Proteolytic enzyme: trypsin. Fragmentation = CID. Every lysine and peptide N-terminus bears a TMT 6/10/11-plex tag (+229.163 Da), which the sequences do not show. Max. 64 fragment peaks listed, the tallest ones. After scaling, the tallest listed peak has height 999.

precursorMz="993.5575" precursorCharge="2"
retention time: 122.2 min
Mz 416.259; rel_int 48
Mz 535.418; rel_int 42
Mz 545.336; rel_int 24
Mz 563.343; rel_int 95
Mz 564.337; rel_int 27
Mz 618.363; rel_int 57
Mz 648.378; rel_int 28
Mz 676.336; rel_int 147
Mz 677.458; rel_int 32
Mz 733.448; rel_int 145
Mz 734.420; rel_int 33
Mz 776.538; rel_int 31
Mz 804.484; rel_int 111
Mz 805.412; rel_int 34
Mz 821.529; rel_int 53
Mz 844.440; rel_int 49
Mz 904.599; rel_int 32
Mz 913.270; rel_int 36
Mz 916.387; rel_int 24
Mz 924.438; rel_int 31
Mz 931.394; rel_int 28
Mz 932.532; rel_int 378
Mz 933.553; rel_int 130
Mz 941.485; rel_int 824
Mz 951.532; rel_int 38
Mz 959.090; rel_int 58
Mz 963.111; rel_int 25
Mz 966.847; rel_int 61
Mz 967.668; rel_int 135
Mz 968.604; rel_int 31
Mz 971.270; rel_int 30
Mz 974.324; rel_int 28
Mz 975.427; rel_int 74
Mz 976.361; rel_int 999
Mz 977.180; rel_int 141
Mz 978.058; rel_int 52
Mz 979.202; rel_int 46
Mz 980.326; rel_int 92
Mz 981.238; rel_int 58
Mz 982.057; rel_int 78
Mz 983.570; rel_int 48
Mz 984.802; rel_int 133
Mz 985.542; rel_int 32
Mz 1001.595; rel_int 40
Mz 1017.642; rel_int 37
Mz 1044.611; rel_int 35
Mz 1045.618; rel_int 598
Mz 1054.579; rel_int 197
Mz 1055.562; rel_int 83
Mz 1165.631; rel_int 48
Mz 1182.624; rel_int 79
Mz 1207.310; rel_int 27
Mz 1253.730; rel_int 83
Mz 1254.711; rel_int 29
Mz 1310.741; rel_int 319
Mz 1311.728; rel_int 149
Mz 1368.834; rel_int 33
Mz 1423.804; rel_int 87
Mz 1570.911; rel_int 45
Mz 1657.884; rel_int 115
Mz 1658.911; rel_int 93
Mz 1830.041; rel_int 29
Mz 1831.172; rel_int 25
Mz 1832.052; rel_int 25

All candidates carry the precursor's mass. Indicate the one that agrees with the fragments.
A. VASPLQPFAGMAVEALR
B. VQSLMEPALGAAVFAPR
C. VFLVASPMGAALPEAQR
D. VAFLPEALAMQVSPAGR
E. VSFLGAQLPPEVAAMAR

Answer: E, VSFLGAQLPPEVAAMAR. Matched b and y ion counts: 1 for A, 1 for B, 1 for C, 1 for D and 13 for E.

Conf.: 99%
Ions assigned:
mz,ion
618.363,y6
844.440,y8
941.485,y9
1054.579,y10
1182.624,y11
1310.741,y13
1423.804,y14
1570.911,y15
1657.884,y16
416.259,b2
563.343,b3
733.448,b5
804.484,b6
932.532,b7
1045.618,b8
1368.834,b11
924.438,y9-NH3
1165.631,y11-NH3
545.336,b3-H2O
1017.642,a8
564.337,b3 M+1
1311.728,y13 M+1
1658.911,y16 M+1